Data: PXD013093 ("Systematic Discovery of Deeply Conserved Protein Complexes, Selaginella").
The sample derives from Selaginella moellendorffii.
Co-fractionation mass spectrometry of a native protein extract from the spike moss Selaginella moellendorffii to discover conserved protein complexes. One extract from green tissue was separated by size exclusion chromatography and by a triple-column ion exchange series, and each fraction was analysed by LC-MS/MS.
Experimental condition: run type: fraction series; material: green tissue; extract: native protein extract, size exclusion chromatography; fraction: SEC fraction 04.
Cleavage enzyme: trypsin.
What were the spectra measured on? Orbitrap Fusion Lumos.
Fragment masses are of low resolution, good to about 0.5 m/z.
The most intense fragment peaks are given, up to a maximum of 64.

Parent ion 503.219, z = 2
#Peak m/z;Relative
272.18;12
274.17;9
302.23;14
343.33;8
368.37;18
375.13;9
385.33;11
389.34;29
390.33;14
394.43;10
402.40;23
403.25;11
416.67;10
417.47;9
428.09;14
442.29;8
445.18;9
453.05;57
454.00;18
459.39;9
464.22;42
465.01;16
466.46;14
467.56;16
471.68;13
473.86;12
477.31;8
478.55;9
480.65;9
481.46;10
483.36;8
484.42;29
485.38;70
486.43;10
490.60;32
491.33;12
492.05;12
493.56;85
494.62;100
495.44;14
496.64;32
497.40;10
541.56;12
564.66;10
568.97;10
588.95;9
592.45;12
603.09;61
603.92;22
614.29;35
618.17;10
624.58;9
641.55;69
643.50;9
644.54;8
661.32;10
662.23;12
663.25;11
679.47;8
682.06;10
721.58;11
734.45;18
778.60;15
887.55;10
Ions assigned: 272.18 y2 +PR, 343.33 y3 +A, 477.31 b4, 494.62 precursor-H2O++
Sequence: [Acetyl]-MESSDAAPR
Confidence in the match: 90%
Modifications: acetylation on the N-terminus
Calculated mass: 1004.4233 Da
Matched intensity: 10%
Neutral mass: 1004.423 Da
Order not shown by the fragments: M1-S4, D5-A6, P8-R9